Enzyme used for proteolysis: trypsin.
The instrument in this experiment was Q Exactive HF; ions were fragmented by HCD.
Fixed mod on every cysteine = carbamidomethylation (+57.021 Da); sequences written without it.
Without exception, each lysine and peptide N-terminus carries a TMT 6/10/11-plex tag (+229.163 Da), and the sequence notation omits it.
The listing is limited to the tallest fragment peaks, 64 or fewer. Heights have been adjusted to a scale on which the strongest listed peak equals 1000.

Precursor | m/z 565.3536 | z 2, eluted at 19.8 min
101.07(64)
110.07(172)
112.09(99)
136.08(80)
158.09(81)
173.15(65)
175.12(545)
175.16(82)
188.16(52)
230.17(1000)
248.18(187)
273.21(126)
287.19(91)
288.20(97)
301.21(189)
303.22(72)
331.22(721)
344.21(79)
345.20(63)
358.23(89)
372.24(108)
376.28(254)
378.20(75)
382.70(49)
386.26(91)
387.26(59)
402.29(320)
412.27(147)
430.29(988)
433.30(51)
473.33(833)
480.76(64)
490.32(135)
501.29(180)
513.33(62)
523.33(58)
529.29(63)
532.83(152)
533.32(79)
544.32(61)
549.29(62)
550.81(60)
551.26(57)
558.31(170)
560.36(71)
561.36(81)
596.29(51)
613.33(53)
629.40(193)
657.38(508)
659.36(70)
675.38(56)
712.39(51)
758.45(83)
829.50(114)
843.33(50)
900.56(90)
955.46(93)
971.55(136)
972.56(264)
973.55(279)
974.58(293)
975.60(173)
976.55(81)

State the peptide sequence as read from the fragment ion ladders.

Precursor m/z 565.3536, charge 2+, neutral mass 1128.693 Da.

y series, read from the C-terminus, beginning at water plus a proton (19.018):
y1 376.28: +357.26 = K(+229.16)
y2 473.33: +97.05 = P
y? 758.45: +285.12 = an open gap
y? 829.50: +71.05 = A
The whole peptide (MH+) lies 300.20 above the last y ion, matching A with the terminal +229.16

For the b series, read from the N-terminus and start from a proton (1.007):
b1 301.21: +300.20 = A with the terminal +229.16
b2 372.24: +71.03 = A
b3 501.29: +129.05 = E
b4 558.31: +57.02 = G
b5 657.38: +99.07 = V
Remaining mass between the last b ion and MH+ - H2O: 454.31 = maybe K(+229.16) + P; order not shown

With a calculated mass of 1128.691 Da, AAEGVPK is the matched peptide.

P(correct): 0.99
Interpreted peaks: 230.17 tag ion, 273.21 a1, 301.21 b1, 372.24 b2, 376.28 y1, 473.33 y2, 501.29 b3, 558.31 b4, 657.38 b5, 758.45 y5, 829.50 y6